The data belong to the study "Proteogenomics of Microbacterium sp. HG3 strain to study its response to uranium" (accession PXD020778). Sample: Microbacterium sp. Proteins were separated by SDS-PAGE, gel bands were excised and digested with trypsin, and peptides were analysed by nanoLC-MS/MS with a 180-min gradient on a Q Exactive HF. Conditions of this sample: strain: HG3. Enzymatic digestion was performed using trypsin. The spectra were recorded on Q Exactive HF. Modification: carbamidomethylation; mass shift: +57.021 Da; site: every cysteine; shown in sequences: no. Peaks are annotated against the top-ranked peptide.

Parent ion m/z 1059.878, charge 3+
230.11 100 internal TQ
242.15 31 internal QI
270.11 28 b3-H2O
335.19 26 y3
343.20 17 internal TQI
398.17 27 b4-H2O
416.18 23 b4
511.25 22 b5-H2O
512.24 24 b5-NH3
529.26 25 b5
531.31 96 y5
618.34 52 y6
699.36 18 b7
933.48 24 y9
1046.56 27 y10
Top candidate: GETQILGVTTLNMLKM(ox)EQQIDSLSPVTSK
Probability: 45%
Close rivals: GETQILGVTTLNM(ox)LKMEQQIDSLSPVTSK 45%
The site of the modification is ambiguous.
Precursor neutral mass: 3176.612 Da